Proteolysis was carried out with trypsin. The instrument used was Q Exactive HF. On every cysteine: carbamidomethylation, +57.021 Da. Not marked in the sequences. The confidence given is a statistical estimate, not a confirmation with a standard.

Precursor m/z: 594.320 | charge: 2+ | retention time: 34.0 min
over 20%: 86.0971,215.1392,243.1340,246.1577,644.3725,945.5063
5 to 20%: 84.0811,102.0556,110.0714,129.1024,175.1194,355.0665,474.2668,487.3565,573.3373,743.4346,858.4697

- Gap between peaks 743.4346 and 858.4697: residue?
  The peaks are 115.0351 apart, matching aspartate (D) with residue mass 115.0269.

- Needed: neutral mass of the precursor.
  First m/z − 1.00728, then × 2: 1186.625 Da.

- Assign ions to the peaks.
  86.0971 L/I immonium | 945.5063 y9 | 215.1392 a2 | 243.1340 b2 | 644.3725 y6 | 246.1577 y2 | 743.4346 y7 | 474.2668 y4 | 175.1194 y1 | 573.3373 y5 | 858.4697 y8 | 102.0556 E immonium

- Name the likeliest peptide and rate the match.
  LESDVAVVEAR
Confidence: near certain

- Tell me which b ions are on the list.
  b2.